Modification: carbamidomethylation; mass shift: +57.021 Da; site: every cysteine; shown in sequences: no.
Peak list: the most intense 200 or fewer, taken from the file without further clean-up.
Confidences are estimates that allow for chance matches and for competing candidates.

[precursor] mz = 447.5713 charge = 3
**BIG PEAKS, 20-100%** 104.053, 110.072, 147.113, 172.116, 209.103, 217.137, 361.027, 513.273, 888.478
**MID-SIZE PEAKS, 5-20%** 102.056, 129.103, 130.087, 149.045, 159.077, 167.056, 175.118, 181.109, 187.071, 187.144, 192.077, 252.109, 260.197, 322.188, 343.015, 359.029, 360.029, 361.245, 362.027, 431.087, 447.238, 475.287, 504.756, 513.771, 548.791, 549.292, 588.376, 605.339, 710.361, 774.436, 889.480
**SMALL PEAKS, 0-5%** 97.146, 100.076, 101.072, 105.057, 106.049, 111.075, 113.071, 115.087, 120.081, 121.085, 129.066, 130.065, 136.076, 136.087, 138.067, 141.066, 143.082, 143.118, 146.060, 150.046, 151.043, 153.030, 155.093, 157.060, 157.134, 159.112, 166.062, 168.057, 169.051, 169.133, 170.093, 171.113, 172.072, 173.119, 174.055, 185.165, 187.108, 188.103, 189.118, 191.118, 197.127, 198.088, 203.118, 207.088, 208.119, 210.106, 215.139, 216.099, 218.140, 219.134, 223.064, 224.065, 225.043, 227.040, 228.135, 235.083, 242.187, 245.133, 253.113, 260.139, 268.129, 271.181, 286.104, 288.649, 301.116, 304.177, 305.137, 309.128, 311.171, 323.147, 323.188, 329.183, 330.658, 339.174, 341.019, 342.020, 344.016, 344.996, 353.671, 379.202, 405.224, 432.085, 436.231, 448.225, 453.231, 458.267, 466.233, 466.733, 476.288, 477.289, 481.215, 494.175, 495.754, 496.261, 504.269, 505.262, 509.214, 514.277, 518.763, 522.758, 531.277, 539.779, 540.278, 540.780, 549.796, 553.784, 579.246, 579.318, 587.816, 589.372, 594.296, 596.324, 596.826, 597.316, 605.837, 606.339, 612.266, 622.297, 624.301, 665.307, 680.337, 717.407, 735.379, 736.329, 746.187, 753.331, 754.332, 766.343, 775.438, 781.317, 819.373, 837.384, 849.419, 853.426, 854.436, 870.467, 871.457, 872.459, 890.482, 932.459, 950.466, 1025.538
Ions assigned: 102.056 E immonium, 104.053 M immonium, 105.057 M immonium 13C, 110.072 H immonium, 111.075 H immonium 13C, 129.103 y_1-H2O, 130.087 y_1-NH3, 147.113 y_1, 159.077 int GE-CO, 172.072 int NG, 181.109 int AH-CO, 187.071 int GE, 187.144 int TL-CO, 188.103 int NT-CO, 197.127 int TL-H2O, 198.088 int NT-H2O, 209.103 int AH, 210.106 int AH 13C, 215.139 int TL, 216.099 int NT, 217.137 a_2, 218.140 a_2 13C, 228.135 int IN, 242.187 y_2-H2O, 245.133 b_2, 252.109 int HN, 253.113 int HN 13C, 260.197 y_2, 301.116 int NGE, 309.128 int HNG, 311.171 int INT-H2O, 322.188 int LAH, 323.147 int AHN, 323.188 int LAH 13C, 329.183 int INT, 361.245 y_3, 436.231 y_8-NH3++, 453.231 b_4, 458.267 y_4-NH3, 475.287 y_4, 476.288 y_4 13C, 477.289 y_4 13C2, 504.269 y_9-H2O++, 504.756 y_9-NH3++, 505.262 y_9-NH3++ 13C, 513.273 y_9++, 513.771 y_9++ 13C, 514.277 y_9++ 13C2, 540.278 y_10-NH3++, 540.780 y_10-NH3++ 13C, 548.791 y_10++, 549.292 y_10++ 13C, 549.796 y_10++ 13C2, 588.376 y_5, 596.324 y_11-H2O++, 596.826 y_11-NH3++, 605.339 y_11++, 605.837 y_11++ 13C, 606.339 y_11++ 13C2, 717.407 y_6, 753.331 b_7, 754.332 b_7 13C, 774.436 y_7, 775.438 y_7 13C, 870.467 y_8-H2O, 871.457 y_8-NH3, 872.459 y_8-NH3 13C, 888.478 y_8, 889.480 y_8 13C, 890.482 y_8 13C2, 1025.538 y_9
Possible identities:
1) MLAHNGEINTLK, probability 99%
Modifications: none | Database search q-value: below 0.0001 | Protein match: Glutamate synthase [NADPH] large chain (Pden_0488, A1AZA6) | Residues: 262-273 | Measured neutral mass: 1339.692 Da

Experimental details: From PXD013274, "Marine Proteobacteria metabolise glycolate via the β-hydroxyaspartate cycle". The biological material was derived from Paracoccus denitrificans PD1222. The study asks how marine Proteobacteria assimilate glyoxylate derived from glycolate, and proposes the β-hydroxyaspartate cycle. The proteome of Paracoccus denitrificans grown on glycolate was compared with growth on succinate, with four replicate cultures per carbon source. Experimental condition: strain: PD1222; material: cells; time: mid-exponential phase; extract: SDS lysate, tryptic peptides (SP3). Proteins were digested with trypsin. These spectra were measured on Q Exactive.